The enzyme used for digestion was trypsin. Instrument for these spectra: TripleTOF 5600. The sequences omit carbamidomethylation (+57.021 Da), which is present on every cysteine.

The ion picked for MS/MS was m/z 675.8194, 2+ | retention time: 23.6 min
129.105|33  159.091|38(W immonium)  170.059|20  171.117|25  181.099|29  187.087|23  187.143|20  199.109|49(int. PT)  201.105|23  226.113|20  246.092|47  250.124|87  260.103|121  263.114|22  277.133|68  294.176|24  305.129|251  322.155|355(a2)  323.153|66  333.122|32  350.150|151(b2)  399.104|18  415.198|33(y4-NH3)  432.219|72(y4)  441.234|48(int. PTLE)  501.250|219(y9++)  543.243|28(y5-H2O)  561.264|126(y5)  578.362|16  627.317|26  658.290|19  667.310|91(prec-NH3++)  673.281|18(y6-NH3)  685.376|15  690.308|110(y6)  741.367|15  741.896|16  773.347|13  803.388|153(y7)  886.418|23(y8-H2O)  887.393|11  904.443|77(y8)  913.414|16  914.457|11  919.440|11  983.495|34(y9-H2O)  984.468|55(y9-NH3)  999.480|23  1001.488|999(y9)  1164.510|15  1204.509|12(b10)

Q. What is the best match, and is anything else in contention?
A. WYPTLEEGNNK [99%]

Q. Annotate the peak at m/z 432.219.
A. Ion: y4. m/z: 432.219. Corresponds to the last 4 residues (GNNK), charge 1+.